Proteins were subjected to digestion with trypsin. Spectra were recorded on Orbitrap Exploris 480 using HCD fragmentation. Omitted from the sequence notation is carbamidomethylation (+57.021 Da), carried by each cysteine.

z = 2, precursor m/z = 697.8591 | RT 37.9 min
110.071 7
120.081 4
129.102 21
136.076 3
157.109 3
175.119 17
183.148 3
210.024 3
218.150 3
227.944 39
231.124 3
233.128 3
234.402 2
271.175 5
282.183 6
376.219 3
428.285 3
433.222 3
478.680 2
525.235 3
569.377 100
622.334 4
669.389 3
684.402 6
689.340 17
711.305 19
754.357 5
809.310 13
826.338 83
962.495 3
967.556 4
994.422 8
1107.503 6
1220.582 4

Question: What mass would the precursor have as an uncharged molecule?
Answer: Take the m/z, subtract 1.00728, multiply what remains by 2, and you get 1393.704 Da.

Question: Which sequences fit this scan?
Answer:
- RFEYDDPALIR (confidence 0.99)

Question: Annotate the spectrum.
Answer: 175.119 y1, 569.377 y5, 684.402 y6, 962.495 y8, 433.222 b3, 711.305 b5, 826.338 b6, 994.422 b8, 1107.503 b9, 1220.582 b10, 157.109 y1-H2O, 271.175 y2-NH3, 809.310 b6-NH3, 689.340 p-NH3 2+, 282.183 int(PAL), 120.081 immonium F, 136.076 immonium Y

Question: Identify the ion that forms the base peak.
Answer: What appears at m/z 569.377 is y5, namely the last 5 residues (PALIR), charge 1+.

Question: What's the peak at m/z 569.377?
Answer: m/z 569.377 is y5: the last 5 residues (PALIR), charge 1+.

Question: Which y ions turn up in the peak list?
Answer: y1, y5, y6 and y8.

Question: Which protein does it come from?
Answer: Cytochrome P450 (GW7_19456, G5BPR8, Heterocephalus glaber), residues 466 to 476; it is shared, with other genes numbering 2.